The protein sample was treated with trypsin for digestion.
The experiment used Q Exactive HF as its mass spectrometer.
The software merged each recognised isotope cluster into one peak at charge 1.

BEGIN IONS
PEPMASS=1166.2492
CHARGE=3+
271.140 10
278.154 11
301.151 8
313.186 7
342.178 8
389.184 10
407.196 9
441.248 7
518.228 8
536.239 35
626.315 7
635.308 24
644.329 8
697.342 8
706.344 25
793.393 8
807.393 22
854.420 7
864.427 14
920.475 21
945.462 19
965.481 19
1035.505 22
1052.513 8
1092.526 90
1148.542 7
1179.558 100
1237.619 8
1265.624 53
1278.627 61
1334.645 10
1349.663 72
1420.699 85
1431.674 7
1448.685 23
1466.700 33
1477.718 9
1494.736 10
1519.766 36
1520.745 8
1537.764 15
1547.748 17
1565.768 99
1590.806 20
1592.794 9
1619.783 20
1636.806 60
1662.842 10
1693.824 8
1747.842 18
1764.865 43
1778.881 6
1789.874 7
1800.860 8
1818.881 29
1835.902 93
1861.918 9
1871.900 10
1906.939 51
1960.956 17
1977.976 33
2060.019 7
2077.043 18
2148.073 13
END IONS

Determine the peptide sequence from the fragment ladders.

Given a precursor m/z of 1166.2492 and a charge of 3+, the neutral mass equals 3495.726 Da.

y fragments, read from the C-terminus, starting with one water and one proton (19.018):
y2 278.154: +259.136 = tentatively K + M, order unknown
y3 407.196: +129.042 = E
y4 536.239: +129.043 = E
y5 635.308: +99.069 = V
y6 706.344: +71.036 = A
y7 807.393: +101.049 = T
y8 920.475: +113.082 = L/I
y9 1035.505: +115.030 = D
y10 1092.526: +57.021 = G
y11 1179.558: +87.032 = S
y12 1278.627: +99.069 = V
y13 1349.663: +71.036 = A
y14 1420.699: +71.036 = A
y15 1519.766: +99.067 = V
y16 1590.806: +71.040 = A
Delta mass, final y ion to intact peptide (MH+): 1905.93 = residues not identified by this step

b series, read from the N-terminus, beginning at a proton (1.007):
b 441.248: +440.241 = residues not identified by this step
b 793.393: +352.145 = residues not identified by this step
b 864.427: +71.034 = A
b 965.481: +101.054 = T
b 1052.513: +87.032 = S
b 1265.624: +213.111 = tentatively G + R, or N + V, order unknown
b 1466.700: +201.076 = tentatively N + S, order unknown
b 1565.768: +99.068 = V
b 1636.806: +71.038 = A
b 1764.865: +128.059 = Q
b 1835.902: +71.037 = A
b 1906.939: +71.037 = A
b 1977.976: +71.037 = A
b 2077.043: +99.067 = V
b 2148.073: +71.030 = A

Putting the steps together: {440.241}{352.145}ATS{213.111}{201.076}VAQAAAVAAVSGDLTAVEE{259.136}. This is not a full sequence. L stands for leucine or isoleucine, which have the same mass.

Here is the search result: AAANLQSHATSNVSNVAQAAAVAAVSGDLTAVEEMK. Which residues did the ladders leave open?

440.241 = AAANL (calculated 440.238)
352.145 = QSH (calculated 352.150)
213.111 = NV (calculated 213.111)
201.076 = SN (calculated 201.075)
259.136 = MK (calculated 259.135)
The peptide's calculated mass is 3495.726 Da.

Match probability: 99%
Marked peaks:
278.154 y2+
407.196 y3+
536.239 y4+
635.308 y5+
706.344 y6+
807.393 y7+
920.475 y8+
1035.505 y9+
1092.526 y10+
1179.558 y11+
1278.627 y12+
1349.663 y13+
1420.699 y14+
1519.766 y15+
1590.806 y16+
441.248 b5+
793.393 b8+
864.427 b9+
965.481 b10+
1052.513 b11+
1265.624 b13+
1466.700 b15+
1565.768 b16+
1636.806 b17+
1764.865 b18+
1835.902 b19+
1906.939 b20+
1977.976 b21+
2077.043 b22+
2148.073 b23+
389.184 y3-H2O+
518.228 y4-H2O+
1148.542 b12-H2O+
1334.645 b14-H2O+
1448.685 b15-H2O+
1547.748 b16-H2O+
1619.783 b17-NH3+
1747.842 b18-NH3+
1818.881 b19-NH3+
945.462 b20-NH3++
1960.956 b21-NH3+
2060.019 b22-NH3+
1537.764 a16+
271.140 int(AQA)
301.151 int(SNV)
313.186 int(AAAV)
342.178 int(AQAA)